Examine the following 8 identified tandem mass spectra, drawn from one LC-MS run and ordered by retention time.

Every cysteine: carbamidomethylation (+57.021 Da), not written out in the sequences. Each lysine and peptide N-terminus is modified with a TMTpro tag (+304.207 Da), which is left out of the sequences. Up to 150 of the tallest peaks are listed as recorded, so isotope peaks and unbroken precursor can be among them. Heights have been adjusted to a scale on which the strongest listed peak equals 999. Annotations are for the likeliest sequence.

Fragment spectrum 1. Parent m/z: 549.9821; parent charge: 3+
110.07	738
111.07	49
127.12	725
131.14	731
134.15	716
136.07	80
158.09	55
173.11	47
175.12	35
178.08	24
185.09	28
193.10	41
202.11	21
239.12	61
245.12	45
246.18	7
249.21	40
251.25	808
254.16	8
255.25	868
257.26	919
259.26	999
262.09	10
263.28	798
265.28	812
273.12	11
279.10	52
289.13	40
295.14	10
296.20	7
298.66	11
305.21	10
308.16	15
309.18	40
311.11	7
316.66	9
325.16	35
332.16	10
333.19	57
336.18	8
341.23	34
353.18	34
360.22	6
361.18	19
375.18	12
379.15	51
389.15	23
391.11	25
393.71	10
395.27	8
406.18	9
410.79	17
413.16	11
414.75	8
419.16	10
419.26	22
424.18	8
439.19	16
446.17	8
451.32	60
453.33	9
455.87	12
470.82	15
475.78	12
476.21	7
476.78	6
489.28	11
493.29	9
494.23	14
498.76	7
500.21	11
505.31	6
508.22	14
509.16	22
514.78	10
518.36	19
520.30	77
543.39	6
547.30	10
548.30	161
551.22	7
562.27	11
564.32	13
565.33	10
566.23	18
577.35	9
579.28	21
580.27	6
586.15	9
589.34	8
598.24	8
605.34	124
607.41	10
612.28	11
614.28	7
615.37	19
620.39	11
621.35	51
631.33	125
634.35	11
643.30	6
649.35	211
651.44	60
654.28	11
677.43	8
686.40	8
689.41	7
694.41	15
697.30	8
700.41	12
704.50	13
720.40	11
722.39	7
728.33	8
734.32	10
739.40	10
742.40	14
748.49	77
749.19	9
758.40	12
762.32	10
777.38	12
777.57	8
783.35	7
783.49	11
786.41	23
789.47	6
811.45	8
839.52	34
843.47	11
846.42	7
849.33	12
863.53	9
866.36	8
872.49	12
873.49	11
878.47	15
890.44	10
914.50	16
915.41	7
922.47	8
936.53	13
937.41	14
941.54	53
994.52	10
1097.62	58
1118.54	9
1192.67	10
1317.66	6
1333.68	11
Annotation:
  110.07 H immonium
  127.12 reporter ion
  131.14 reporter ion
  134.15 reporter ion
  305.21 whole tag
  393.71 b4^2+
  419.26 b1
  451.32 y1
  520.30 a2
  548.30 b2
  621.35 a3
  631.33 b3-H2O
  649.35 b3
  651.44 y3
  748.49 y4
  786.41 b4
Candidate: NETHNPTVK
Chance of being right: 99%
Lower-ranked matches: nothing close
Cleavages seen: 7 of 8; Order taken from the database: T7-V8

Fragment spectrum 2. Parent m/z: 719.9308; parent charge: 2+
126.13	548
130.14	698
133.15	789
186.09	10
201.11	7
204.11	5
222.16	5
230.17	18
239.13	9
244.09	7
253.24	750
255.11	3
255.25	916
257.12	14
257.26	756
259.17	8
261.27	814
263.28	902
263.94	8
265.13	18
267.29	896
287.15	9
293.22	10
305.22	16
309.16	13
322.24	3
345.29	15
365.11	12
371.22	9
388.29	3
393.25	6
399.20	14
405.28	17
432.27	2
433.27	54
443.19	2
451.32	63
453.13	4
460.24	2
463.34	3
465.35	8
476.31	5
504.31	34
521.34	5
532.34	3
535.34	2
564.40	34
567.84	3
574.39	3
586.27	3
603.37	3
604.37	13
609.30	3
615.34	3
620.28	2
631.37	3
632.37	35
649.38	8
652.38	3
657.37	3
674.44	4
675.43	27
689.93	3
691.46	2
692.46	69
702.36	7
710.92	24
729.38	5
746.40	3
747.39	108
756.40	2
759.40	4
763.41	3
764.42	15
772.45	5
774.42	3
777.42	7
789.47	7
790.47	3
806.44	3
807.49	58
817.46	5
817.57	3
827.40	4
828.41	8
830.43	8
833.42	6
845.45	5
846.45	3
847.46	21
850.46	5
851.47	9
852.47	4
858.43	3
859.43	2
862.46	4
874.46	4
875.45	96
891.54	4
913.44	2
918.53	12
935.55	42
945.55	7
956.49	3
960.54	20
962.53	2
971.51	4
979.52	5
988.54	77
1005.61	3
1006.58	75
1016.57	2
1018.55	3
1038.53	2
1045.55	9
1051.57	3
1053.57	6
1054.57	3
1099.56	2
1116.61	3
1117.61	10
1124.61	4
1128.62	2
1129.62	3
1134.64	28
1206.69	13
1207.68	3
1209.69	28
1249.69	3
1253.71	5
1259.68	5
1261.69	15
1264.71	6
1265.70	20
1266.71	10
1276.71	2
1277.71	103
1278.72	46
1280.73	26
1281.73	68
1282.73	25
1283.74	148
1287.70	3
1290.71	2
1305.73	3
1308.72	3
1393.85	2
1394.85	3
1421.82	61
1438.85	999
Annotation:
  126.13 reporter ion
  130.14 reporter ion
  133.15 reporter ion
  305.22 whole tag
  405.28 a1
  433.27 b1
  451.32 y1
  476.31 a2
  504.31 b2
  564.40 y2
  604.37 a3
  615.34 b3-NH3
  632.37 b3
  675.43 y3-NH3
  692.46 y3
  710.92 parent-H2O^2+
  747.39 b4
  789.47 y4-H2O
  807.49 y4
  847.46 a5
  858.43 b5-NH3
  859.43 b5-NH3 M+1
  875.45 b5
  918.53 y5-NH3
  935.55 y5
  960.54 a6
  971.51 b6-NH3
  988.54 b6
  1006.58 y6
  1438.85 parent
Candidate: QAQDQIK
Chance of being right: 90%
Lower-ranked matches: nothing close
Cleavages seen: 6 of 6; Order taken from the database: none

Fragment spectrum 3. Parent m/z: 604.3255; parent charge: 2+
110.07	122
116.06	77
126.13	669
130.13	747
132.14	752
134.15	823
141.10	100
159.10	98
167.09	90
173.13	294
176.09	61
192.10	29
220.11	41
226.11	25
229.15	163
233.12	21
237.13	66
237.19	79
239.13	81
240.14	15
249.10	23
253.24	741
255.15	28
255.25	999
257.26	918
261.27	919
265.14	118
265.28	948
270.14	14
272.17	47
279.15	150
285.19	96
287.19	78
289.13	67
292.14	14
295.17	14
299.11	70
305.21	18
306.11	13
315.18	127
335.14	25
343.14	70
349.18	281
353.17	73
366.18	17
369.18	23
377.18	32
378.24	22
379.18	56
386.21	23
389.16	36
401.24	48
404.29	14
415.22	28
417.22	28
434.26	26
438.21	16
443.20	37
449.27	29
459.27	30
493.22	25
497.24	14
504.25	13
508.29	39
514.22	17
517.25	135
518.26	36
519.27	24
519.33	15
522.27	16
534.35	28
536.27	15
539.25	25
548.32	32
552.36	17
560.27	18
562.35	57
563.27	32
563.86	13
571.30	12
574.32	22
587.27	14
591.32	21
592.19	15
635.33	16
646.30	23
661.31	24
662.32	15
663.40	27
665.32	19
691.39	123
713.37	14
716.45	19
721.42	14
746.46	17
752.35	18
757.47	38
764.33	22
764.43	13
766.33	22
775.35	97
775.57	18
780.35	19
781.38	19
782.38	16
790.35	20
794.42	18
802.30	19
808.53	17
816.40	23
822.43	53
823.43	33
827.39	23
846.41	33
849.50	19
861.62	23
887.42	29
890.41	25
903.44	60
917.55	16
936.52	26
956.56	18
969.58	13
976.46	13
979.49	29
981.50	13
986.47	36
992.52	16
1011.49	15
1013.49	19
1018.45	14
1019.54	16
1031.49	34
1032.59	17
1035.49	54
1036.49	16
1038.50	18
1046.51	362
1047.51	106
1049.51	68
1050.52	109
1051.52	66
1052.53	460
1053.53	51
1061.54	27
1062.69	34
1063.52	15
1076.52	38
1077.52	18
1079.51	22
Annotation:
  126.13 reporter ion
  130.13 reporter ion
  132.14 reporter ion
  134.15 reporter ion
  255.15 y2-NH3
  272.17 y2
  305.21 whole tag
  369.18 y3-NH3
  386.21 y3
  449.27 b2
  517.25 y4
  534.35 a3
  562.35 b3
  646.30 y5
  663.40 a4
  691.39 b4
  822.43 b5
  823.43 b5 M+1
  846.41 y7
Candidate: GSIEMNPR
Chance of being right: 90%
Lower-ranked matches: nothing close
Cleavages seen: 6 of 7; Order taken from the database: P7-R8

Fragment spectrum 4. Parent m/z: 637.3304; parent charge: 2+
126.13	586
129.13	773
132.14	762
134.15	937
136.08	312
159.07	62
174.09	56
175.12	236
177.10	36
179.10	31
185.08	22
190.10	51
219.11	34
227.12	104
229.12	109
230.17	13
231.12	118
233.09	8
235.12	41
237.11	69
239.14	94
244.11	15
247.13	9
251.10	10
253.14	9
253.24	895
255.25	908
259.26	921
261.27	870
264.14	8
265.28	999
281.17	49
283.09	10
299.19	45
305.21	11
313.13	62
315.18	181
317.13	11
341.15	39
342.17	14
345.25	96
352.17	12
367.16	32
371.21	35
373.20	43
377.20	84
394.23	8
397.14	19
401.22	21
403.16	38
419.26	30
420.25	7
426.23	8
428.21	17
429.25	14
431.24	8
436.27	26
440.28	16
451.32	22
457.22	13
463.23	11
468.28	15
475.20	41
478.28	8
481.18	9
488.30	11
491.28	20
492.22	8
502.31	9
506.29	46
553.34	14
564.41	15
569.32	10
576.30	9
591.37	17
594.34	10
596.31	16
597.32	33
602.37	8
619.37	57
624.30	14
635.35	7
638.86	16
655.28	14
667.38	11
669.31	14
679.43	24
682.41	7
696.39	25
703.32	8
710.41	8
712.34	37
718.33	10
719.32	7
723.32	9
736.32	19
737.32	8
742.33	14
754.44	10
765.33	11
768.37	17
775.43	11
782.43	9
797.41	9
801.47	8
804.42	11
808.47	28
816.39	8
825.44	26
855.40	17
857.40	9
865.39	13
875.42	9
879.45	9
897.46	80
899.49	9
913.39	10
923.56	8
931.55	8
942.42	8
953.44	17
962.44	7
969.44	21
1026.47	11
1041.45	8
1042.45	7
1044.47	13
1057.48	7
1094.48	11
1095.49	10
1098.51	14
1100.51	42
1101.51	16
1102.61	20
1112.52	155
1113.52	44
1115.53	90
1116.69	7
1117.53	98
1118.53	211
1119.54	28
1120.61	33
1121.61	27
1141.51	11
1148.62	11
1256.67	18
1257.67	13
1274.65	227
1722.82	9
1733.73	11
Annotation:
  126.13 reporter ion
  129.13 reporter ion
  132.14 reporter ion
  134.15 reporter ion
  136.08 Y immonium
  175.12 y1
  305.21 whole tag
  377.20 y3
  419.26 b1
  475.20 y4-NH3
  492.22 y4
  506.29 b2
  591.37 a3
  619.37 b3
  655.28 y5
  754.44 a4
  768.37 y6
  782.43 b4
  855.40 y7
  879.45 b5-H2O
  897.46 b5
Candidate: NSLYDMAR
Chance of being right: 90%
Lower-ranked matches: nothing close
Cleavages seen: 6 of 7; Order taken from the database: M6-A7

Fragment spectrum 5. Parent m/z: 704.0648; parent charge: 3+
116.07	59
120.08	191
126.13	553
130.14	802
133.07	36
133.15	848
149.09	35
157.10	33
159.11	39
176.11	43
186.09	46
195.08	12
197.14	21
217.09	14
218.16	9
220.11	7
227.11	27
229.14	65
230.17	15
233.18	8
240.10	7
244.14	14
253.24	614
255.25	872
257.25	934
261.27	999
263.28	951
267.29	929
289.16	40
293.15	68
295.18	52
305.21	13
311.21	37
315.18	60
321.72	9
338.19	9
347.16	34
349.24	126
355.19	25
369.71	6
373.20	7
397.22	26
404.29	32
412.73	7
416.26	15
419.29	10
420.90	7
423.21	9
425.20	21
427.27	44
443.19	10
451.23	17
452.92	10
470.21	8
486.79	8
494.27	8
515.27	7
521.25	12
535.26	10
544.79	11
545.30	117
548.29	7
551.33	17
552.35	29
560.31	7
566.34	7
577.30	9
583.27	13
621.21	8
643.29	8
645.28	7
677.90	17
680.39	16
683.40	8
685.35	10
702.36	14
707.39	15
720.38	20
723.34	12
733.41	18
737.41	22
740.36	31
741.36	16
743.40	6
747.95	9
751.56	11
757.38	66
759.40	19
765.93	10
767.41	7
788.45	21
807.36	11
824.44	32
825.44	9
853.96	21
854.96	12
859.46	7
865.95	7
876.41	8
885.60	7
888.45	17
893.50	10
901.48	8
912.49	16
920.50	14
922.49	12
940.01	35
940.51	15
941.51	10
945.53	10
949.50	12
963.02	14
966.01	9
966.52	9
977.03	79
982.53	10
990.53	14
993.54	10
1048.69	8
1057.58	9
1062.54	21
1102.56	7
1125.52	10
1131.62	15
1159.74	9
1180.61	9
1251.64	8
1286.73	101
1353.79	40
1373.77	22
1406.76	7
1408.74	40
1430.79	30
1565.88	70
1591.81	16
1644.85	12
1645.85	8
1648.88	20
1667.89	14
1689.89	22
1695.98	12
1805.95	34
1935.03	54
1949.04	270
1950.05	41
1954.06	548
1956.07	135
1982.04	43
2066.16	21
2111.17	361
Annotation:
  120.08 F immonium
  126.13 reporter ion
  130.14 reporter ion
  133.15 reporter ion
  416.26 y3
  545.30 y4
  643.29 y5-NH3
  680.39 b3
  707.39 y10-NH3^2+
  737.41 b4
  740.36 y6-NH3
  741.36 y6-NH3 M+1
  757.38 y6
  824.44 b5
  825.44 b5 M+1
  853.96 y12^2+
  1286.73 y8
  1353.79 b7
  1373.77 y9
  1430.79 y10
  1565.88 b9
  1689.89 y12-NH3
  1805.95 b11-NH3
Candidate: VFEGSPKPDEQLR
Chance of being right: 90%
Lower-ranked matches: nothing close
Cleavages seen: 7 of 12; Order taken from the database: F2-E3, P6-K7, P8-D9, Q11-R13

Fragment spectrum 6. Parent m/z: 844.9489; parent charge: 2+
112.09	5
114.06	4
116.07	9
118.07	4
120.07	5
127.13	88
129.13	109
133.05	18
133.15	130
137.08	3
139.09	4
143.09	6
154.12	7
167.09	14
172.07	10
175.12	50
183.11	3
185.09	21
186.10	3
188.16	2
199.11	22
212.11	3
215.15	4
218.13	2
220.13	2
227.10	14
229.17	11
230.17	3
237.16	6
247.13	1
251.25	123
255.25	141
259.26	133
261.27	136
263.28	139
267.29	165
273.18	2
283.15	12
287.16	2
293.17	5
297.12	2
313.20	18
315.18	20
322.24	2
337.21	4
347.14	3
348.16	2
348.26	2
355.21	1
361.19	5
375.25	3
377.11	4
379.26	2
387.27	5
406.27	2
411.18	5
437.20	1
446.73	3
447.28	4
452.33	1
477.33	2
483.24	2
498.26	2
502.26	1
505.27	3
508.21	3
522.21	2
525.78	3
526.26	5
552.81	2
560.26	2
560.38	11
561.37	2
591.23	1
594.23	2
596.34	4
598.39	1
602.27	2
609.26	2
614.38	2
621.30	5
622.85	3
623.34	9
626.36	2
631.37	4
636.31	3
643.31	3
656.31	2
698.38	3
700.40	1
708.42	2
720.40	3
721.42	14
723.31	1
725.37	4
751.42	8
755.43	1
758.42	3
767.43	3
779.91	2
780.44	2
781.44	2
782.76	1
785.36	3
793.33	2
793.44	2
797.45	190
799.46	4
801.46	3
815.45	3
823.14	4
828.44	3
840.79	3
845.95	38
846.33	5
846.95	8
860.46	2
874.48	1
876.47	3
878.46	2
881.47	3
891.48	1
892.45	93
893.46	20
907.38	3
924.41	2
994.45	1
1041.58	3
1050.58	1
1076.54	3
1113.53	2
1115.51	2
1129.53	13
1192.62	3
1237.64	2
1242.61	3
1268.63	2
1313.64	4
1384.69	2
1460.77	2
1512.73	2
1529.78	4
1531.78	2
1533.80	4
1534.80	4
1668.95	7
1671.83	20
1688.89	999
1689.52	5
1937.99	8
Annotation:
  112.09 R-NH3 immonium
  127.13 reporter ion
  129.13 reporter ion
  133.15 reporter ion
  175.12 y1
  348.26 a1
  387.27 y3
  447.28 b2
  560.38 b3
  596.34 y5-NH3
  700.40 y6
  720.40 b4
  780.44 y7-NH3
  781.44 y7-NH3 M+1
  797.45 y7
  892.45 b6
  893.46 b6 M+1
  1076.54 b8
  1129.53 y10
  1242.61 y11
  1313.64 y12
  1688.89 parent
Candidate: AALCGDPSPELVR
Chance of being right: 90%
Lower-ranked matches: nothing close
Cleavages seen: 9 of 12; Order taken from the database: G5-D6, P9-E10, L11-V12

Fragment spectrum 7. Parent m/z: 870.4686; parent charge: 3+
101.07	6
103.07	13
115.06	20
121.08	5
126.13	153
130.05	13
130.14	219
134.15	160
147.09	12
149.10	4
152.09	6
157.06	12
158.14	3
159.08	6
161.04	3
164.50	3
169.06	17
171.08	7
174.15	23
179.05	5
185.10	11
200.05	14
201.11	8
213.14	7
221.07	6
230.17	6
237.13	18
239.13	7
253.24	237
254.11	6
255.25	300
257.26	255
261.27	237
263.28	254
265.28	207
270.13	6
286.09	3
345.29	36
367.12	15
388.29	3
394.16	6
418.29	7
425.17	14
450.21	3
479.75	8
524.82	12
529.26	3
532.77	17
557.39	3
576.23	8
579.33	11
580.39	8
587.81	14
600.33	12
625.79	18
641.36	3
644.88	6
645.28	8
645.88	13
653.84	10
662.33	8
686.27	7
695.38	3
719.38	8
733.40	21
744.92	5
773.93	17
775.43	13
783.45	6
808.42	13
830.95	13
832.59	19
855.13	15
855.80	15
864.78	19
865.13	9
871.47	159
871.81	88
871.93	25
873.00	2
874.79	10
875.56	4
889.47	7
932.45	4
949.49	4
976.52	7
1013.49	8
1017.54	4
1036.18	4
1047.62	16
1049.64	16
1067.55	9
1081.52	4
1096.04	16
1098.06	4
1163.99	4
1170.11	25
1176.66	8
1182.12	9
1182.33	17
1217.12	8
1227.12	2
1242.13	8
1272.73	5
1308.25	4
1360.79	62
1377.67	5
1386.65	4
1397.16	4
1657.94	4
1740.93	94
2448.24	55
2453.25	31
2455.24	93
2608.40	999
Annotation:
  101.07 Q immonium
  126.13 reporter ion
  130.14 reporter ion
  134.15 reporter ion
  418.29 b1
  773.93 y11^2+
  830.95 y12^2+
  864.78 parent-NH3^3+
  949.49 b5
  1047.62 y6
  1176.66 y7
  1272.73 y8-NH3
  1360.79 y9
Candidate: LCEELNGEALESQQKPR
Chance of being right: 90%
Lower-ranked matches: nothing close
Cleavages seen: 6 of 16; Order taken from the database: C2-L5, G7-E8, A9-L10, S12-R17

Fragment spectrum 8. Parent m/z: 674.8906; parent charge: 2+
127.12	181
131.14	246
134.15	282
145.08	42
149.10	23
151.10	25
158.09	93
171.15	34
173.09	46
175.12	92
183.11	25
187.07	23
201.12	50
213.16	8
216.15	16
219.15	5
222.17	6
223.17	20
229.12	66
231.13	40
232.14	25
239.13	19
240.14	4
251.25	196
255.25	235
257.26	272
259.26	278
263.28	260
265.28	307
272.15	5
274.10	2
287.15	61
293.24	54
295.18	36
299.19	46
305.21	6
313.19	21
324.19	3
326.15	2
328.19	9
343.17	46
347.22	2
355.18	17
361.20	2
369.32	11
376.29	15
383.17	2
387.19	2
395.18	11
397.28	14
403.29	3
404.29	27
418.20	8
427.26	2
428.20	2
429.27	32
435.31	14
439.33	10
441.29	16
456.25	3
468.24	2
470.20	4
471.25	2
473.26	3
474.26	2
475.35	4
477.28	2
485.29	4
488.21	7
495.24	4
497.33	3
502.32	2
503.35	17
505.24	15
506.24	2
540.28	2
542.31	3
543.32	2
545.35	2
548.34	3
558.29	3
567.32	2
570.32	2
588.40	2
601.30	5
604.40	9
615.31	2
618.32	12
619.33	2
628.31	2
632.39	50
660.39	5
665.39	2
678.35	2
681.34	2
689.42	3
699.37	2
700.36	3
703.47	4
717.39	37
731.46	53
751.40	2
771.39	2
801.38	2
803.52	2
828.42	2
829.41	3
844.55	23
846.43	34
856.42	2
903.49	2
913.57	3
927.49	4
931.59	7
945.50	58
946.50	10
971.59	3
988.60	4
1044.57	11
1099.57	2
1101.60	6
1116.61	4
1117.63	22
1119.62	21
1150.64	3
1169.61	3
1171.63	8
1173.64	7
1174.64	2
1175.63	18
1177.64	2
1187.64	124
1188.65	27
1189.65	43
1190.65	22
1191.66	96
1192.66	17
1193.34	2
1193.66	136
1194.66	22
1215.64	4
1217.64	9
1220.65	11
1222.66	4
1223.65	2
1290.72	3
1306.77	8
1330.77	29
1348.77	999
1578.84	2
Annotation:
  127.12 reporter ion
  131.14 reporter ion
  134.15 reporter ion
  158.09 y1-NH3
  175.12 y1
  232.14 y2
  305.21 whole tag
  343.17 y3-H2O
  376.29 a1
  404.29 b1
  418.20 y4
  473.26 y9^2+
  475.35 a2
  488.21 y5-NH3
  503.35 b2
  505.24 y5
  506.24 y5 M+1
  601.30 y6-NH3
  604.40 a3
  618.32 y6
  619.33 y6 M+1
  632.39 b3
  699.37 y7-H2O
  700.36 y7-NH3
  703.47 a4
  717.39 y7
  731.46 b4
  828.42 y8-H2O
  829.41 y8-NH3
  844.55 b5
  846.43 y8
  913.57 b6-H2O
  927.49 y9-H2O
  931.59 b6
  945.50 y9
  946.50 y9 M+1
  988.60 b7
  1117.63 b8
  1348.77 parent
Candidate: VVEVLSGEGR
Chance of being right: 90%
Lower-ranked matches: nothing close
Cleavages seen: 9 of 9; Order taken from the database: none

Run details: Sample from Cricetulus griseus. Conditions of this sample: run type: fraction series; strain: CHO-K1 GS; material: cells; extract: tryptic peptides, high pH reversed-phase fraction; fraction: fraction 2. Digestion: trypsin. Spectrometer: timsTOF Pro.